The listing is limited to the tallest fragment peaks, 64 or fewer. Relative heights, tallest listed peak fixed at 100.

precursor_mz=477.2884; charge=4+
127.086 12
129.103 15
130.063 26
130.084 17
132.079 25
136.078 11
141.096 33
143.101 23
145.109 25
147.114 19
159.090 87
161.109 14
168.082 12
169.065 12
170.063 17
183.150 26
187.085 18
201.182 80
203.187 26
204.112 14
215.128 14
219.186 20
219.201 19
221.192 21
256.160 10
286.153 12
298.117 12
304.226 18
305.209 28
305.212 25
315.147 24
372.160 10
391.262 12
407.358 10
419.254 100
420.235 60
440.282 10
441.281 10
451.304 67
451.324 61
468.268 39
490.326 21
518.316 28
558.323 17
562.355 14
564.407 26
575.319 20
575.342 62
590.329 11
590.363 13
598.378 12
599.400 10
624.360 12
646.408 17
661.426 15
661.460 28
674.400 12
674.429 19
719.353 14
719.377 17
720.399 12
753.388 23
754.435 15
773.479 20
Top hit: (+304.21)-NVGVVWQGTPLK(+304.21)
Match confidence: 99%
Modifications: an iTRAQ 8-plex tag on the N-terminus and an iTRAQ 8-plex tag on K12
Formula: C74[13C]14H144N22[15N]2O22
Intensity explained: 35%
Bond coverage: 8 of 11
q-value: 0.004
Taxon: Thermococcus eurythermalis
Observed mass: 1905.124 Da
Residues the ladder does not order: W6-T9
Marked peaks:
127.086 12 none
129.103 15 none
130.063 26 none
130.084 17 none
132.079 25 none
136.078 11 none
141.096 33 none
143.101 23 none
145.109 25 none
147.114 19 none
159.090 87 immonium W
161.109 14 none
168.082 12 none
169.065 12 none
170.063 17 none
183.150 26 none
187.085 18 none
201.182 80 none
203.187 26 none
204.112 14 none
215.128 14 none
219.186 20 none
219.201 19 none
221.192 21 none
256.160 10 internal VGV
286.153 12 none
298.117 12 none
304.226 18 none
305.209 28 none
305.212 25 cleaved tag
315.147 24 none
372.160 10 internal WQG
391.262 12 a1
407.358 10 none
419.254 100 b1
420.235 60 none
440.282 10 none
441.281 10 none
451.304 67 none
451.324 61 y1
468.268 39 none
490.326 21 a2
518.316 28 b2
558.323 17 b3-NH3
562.355 14 none
564.407 26 y2
575.319 20 none
575.342 62 b3
590.329 11 none
590.363 13 none
598.378 12 none
599.400 10 none
624.360 12 none
646.408 17 a4
661.426 15 none
661.460 28 y3
674.400 12 b4
674.429 19 none
719.353 14 none
719.377 17 none
720.399 12 none
753.388 23 none
754.435 15 none
773.479 20 b5

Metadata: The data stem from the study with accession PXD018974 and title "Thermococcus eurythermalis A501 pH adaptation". Taxonomy: Thermococcus eurythermalis. Cells lysed in urea/thiourea/CHAPS buffer, reduced, alkylated and acetone-precipitated; trypsin digest; 8-plex iTRAQ labelling; SCX fractionation into 20 fractions; nano-LC C18 reversed-phase, TripleTOF 5600, IDA positive mode. Experimental condition: strain: A501; material: cells; medium: Thermococcales rich medium; time: mid-exponential phase; mixed conditions: pH 4, pH 7 (control), pH 9; genome: CP008887-CP008888. The protease here was trypsin. Measurements were performed with TripleTOF 5600 as the instrument.